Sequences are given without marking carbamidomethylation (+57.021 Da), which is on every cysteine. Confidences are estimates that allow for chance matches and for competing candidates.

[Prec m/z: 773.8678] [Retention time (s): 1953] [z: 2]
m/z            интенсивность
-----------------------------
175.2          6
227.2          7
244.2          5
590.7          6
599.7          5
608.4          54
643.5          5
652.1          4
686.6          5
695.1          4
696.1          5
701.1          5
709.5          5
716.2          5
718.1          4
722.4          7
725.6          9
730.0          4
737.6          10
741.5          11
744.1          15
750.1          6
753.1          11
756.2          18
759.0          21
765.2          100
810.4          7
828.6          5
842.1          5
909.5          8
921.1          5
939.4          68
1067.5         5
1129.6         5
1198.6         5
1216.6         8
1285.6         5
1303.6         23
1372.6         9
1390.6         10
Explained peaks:
175.2,y1
227.2,b2-NH3
608.4,y5
765.2,p-H2O(2+)
810.4,y7
909.5,y8
939.4,b9
1067.5,b10
1129.6,y10
1216.6,y11
1303.6,y12
1372.6,b13
Rank 1: SRSSGYVSDKMSSR
Confidence in the match: confident
Other contenders: none
Chemical formula: C61H103N21O24S
Monoisotopic mass: 1545.7206 Da
Error: +0.3 ppm
Share of listed intensity explained: 60%
Cleavages seen: 8 of 13
Species: Pogona vitticeps
Order not shown by the fragments: S1-R2, G5-Y6, S8-D9, M11-S13

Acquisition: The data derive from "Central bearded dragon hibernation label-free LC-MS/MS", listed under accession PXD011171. Sampled organism(s): Pogona vitticeps. Digestion protease: trypsin. Instrument | Orbitrap Fusion Lumos. MS2 resolution: low (0.5 m/z tolerance).